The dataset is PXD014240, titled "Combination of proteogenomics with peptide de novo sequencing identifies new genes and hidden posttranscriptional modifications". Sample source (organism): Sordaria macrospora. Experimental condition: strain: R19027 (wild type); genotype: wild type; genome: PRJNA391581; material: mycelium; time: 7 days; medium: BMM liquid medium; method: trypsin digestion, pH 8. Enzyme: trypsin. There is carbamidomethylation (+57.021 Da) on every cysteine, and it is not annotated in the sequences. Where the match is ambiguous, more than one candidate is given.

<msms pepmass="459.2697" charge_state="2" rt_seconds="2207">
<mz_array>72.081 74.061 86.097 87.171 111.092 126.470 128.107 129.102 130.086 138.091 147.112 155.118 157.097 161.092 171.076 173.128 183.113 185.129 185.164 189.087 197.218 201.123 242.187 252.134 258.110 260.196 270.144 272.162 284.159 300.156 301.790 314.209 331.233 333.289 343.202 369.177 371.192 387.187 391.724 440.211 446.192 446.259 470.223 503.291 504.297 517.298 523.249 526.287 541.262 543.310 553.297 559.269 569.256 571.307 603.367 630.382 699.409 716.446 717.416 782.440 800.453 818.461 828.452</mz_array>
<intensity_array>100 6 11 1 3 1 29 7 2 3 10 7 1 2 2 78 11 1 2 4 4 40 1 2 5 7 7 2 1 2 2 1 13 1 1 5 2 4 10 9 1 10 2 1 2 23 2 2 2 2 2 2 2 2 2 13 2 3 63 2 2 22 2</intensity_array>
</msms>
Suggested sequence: VTSLADALK
Probability: 0.99
Matched intensity: 80%; Bond coverage: 8 of 8; From protein: Ribose-phosphate pyrophosphokinase 1 (SMACR_01739, A0A8S9A267); Precursor neutral mass: 916.525 Da; Stretches of unproven order: none
Fragment ions: 72.081 -> Imm-V, 74.061 -> Imm-T, 86.097 -> Imm-L/I, 129.102 -> y1-H2O, 130.086 -> y1-NH3, 147.112 -> y1, 161.092 -> TS-CO internal, 171.076 -> TS-H2O internal, 173.128 -> a2, 183.113 -> b2-H2O, 185.129 -> LA internal, 189.087 -> TS internal, 201.123 -> b2, 242.187 -> y2-H2O, 258.110 -> ADA internal, 260.196 -> y2, 270.144 -> b3-H2O, 272.162 -> SLA internal, 300.156 -> LAD internal, 314.209 -> y3-NH3, 331.233 -> y3, 371.192 -> LADA internal, 387.187 -> SLAD internal, 446.259 -> y4, 517.298 -> y5, 630.382 -> y6, 699.409 -> y7-H2O, 717.416 -> y7, 800.453 -> y8-H2O, 818.461 -> y8